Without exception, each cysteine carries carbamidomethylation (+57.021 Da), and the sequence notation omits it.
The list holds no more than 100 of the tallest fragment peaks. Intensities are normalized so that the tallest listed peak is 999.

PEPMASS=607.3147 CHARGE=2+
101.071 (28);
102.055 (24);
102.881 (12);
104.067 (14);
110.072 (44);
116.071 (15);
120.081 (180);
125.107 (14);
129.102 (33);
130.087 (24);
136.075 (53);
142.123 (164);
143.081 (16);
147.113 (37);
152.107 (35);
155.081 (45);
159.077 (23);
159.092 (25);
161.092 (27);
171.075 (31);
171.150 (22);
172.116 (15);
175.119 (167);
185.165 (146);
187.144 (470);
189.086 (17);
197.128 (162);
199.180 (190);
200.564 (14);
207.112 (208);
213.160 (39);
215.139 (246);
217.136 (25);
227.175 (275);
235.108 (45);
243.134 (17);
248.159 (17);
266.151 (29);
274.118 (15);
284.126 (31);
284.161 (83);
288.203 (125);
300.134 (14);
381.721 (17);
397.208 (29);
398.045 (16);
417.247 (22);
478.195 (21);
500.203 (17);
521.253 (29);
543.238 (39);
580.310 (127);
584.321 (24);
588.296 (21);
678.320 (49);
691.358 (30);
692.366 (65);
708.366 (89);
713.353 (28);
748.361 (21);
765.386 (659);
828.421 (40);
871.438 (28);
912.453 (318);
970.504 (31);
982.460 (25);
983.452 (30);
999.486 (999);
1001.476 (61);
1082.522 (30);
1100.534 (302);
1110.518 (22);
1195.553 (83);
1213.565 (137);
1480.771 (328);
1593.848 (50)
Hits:
#1 ITSFGQYELR | 0.99
Modified residues: none | Molecular formula: C55H84N14O17 | Theoretical neutral mass: 1212.6139 Da | Mass error: +0.8 ppm | Cleavages seen: 9 of 9 | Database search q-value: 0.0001 | Protein: Tenascin isoform X1 (tncb, A0AC58JH92) | Residues: 1674-1683 | Taxon: Danio rerio | Stretches of unproven order: none
Fragment annotation:
101.071: Imm-Q
102.055: Imm-E
120.081: Imm-F
136.075: Imm-Y
161.092: internal-TS-CO
171.075: internal-TS-H2O
175.119: y1
187.144: a2
189.086: internal-TS
197.128: b2-H2O
207.112: internal-SF-CO
215.139: b2
235.108: internal-SF
243.134: internal-EL
284.161: b3-H2O
288.203: y2
417.247: y3
478.195: internal-GQYE
580.310: y4
708.366: y5
748.361: y6-NH3
765.386: y6
912.453: y7
982.460: y8-NH3
999.486: y8
1082.522: y9-H2O
1100.534: y9

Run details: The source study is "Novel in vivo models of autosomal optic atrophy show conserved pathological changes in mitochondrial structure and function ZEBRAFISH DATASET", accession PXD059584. Sample from Danio rerio. The sample: material: larval heads. The digesting enzyme was trypsin. Mass spectrometer: Q Exactive. Processing: isotope clusters collapsed and converted to charge 1; other peaks left as measured.